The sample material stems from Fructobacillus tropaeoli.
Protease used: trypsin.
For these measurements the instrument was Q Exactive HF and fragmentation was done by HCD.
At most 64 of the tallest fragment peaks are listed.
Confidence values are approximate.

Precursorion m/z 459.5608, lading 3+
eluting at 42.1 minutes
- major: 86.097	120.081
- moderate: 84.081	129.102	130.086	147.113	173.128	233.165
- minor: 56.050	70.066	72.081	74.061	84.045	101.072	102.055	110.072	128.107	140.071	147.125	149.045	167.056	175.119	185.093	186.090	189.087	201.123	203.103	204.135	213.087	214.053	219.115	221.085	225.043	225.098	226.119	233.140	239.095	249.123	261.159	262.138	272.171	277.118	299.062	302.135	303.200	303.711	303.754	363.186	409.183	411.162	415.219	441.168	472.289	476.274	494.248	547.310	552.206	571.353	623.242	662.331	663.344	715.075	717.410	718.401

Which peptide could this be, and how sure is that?
LFETSHDAITDK, 0.99

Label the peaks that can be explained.
| m/z | ion |
|---|---|
| 86.10 | L/I immonium |
| 120.08 | F immonium |
| 233.17 | a2 |
| 147.11 | y1 |
| 84.08 | K-NH3 immonium |
| 129.10 | y1-H2O |
| 130.09 | y1-NH3 |
| 249.12 | internal-FE-CO |
| 262.14 | y2 |
| 363.19 | y3 |
| 74.06 | y1 2+ |
| 277.12 | internal-FE |
| 110.07 | H immonium |
| 261.16 | b2 |
| 662.33 | y6 |
| 225.10 | internal-SH |
| 547.31 | y5 |
| 102.06 | E immonium |
| 84.05 | E-H2O immonium |
| 494.25 | y9 2+ |
| 476.27 | y4 |
| 411.16 | internal-SHDA |
| 189.09 | internal-TS |

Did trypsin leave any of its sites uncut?
Zero.

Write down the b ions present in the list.
b2.

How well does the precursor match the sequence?
The error is -1.0 ppm relative to the theoretical m/z of 459.5613.